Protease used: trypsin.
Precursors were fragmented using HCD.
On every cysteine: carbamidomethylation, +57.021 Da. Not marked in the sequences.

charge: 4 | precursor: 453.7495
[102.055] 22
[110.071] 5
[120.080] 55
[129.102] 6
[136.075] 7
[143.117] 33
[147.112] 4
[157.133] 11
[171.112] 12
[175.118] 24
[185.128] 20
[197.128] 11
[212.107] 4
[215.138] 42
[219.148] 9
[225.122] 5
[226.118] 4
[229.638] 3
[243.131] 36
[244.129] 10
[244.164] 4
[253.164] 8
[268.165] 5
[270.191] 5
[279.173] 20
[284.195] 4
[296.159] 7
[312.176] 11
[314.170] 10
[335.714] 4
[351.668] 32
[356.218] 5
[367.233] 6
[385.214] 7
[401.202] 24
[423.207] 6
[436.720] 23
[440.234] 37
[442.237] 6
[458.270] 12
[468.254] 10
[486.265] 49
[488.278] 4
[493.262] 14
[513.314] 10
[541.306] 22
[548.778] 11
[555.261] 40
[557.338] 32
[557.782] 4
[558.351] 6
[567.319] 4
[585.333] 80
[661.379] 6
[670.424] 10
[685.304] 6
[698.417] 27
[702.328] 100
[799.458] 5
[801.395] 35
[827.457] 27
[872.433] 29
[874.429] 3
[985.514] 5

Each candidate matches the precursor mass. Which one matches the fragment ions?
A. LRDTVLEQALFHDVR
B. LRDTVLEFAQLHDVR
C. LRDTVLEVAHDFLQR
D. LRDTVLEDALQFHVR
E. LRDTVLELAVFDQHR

Select E (LRDTVLELAVFDQHR). In terms of matched b and y ions, the counts are 11 for A, 10 for B, 11 for C, 11 for D and 19 for E.

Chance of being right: 0.99
Explained peaks:
| m/z | ion |
|---|---|
| 175.12 | y1 |
| 312.18 | y2 |
| 440.23 | y3 |
| 555.26 | y4 |
| 702.33 | y5 |
| 351.67 | y5++ |
| 801.40 | y6 |
| 401.20 | y6++ |
| 872.43 | y7 |
| 436.72 | y7++ |
| 985.51 | y8 |
| 493.26 | y8++ |
| 557.78 | y9++ |
| 270.19 | b2 |
| 385.21 | b3 |
| 486.27 | b4 |
| 585.33 | b5 |
| 698.42 | b6 |
| 827.46 | b7 |
| 423.21 | y3-NH3 |
| 212.11 | y3-NH3++ |
| 685.30 | y5-NH3 |
| 548.78 | y9-H2O++ |
| 253.16 | b2-NH3 |
| 468.25 | b4-H2O |
| 567.32 | b5-H2O |
| 458.27 | a4 |
| 557.34 | a5 |
| 670.42 | a6 |
| 799.46 | a7 |
| 143.12 | internal-AV-CO |
| 157.13 | internal-LA-CO |
| 171.11 | internal-AV |
| 185.13 | internal-LA |
| 215.14 | internal-LE-CO |
| 225.12 | internal-LE-H2O |
| 243.13 | internal-LE |
| 284.20 | internal-LAV |
| 296.16 | internal-ELA-H2O |
| 314.17 | internal-ELA |
| 356.22 | internal-LEL |
| 102.06 | immonium E |
| 110.07 | immonium H |
| 120.08 | immonium F |